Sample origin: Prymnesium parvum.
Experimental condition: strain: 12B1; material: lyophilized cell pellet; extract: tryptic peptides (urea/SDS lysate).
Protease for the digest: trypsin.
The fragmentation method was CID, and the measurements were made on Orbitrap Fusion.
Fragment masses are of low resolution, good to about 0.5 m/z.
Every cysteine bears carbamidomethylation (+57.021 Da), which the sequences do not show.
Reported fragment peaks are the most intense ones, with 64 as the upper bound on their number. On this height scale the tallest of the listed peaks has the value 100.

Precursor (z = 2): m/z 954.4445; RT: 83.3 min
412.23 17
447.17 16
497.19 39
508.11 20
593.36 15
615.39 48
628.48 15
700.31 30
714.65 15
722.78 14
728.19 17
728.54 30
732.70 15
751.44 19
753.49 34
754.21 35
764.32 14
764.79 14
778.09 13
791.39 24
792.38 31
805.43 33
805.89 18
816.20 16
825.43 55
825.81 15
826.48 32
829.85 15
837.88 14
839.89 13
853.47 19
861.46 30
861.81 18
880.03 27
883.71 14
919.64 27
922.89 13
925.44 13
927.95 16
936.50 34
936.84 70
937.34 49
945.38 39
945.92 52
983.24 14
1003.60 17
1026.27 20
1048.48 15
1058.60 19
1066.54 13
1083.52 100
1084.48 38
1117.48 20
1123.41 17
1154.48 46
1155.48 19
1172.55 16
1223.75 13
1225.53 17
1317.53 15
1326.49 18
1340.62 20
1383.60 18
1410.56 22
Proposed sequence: ADPNVADAAGTTACYIAAR, 99%
PTMs: only the fixed ones
Monoisotopic mass: 1906.8843 Da
Error: -5.2 ppm
Matched intensity: 31%
Bond coverage: 9 of 18
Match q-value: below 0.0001
Protein match: Protein kinase domain-containing protein (AB1Y20_015849, A0AB34K454)
Residues: 79-97
Organism: Prymnesium parvum
Neutral mass: 1906.874 Da
Order not shown by the fragments: A1-D2, P3-V5, G10-T11, T12-A13, Y15-R19
Peak identities: 593.36 y5, 753.49 y6, 925.44 y8, 1083.52 y10, 1154.48 y11, 1225.53 y12, 1340.62 y13, 861.46 y17++, 497.19 b5, 754.21 b8, 825.43 b9, 412.23 y4-H2O, 1066.54 b12-H2O or y10-NH3, 945.92 p-H2O++